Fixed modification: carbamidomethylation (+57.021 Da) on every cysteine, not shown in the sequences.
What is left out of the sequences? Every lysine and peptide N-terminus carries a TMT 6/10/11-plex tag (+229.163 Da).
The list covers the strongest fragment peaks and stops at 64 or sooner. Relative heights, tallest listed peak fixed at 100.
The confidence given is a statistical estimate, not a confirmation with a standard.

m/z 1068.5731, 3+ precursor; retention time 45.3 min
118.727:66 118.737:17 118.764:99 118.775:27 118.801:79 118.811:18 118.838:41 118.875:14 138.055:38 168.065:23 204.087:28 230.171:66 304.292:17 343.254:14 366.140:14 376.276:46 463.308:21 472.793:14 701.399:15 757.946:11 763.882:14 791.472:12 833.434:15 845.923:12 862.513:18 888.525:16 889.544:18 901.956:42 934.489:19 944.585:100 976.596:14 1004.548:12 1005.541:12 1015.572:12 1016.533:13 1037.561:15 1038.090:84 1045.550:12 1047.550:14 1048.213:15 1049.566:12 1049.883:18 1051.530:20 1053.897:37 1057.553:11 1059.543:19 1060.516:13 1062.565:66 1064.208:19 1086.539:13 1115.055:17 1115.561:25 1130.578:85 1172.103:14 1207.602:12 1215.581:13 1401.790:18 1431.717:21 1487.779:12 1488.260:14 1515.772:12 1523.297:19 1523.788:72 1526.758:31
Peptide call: IKEDGTGIELTGTGSCEIANTLSK + a sodium ion in place of a proton (+21.982 Da) (site open)
Certainty: 40%
Ions assigned: 944.585 = b4 | 1130.578 = y20++ | 1062.565 = prec-H2O+++ | 230.171 = tag ion | 376.276 = y1 | 901.956 = y15++ | 1115.561 = b17++ iso1 | 463.308 = y2 | 1051.530 = y18++ | 862.513 = y6 | 1401.790 = b9 | 1115.055 = b17++ | 701.399 = b9++ | 472.793 = b4++ | 343.254 = b1 | 791.472 = y5 | 757.946 = b10++

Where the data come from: Sample: Rattus norvegicus. Sample conditions: material: adenohypophysis; multiplexed conditions: negative control and GnRH (gonadorelin) treated. Digestion of the proteins employed trypsin. Acquisition details: instrument Q Exactive HF, fragmentation HCD.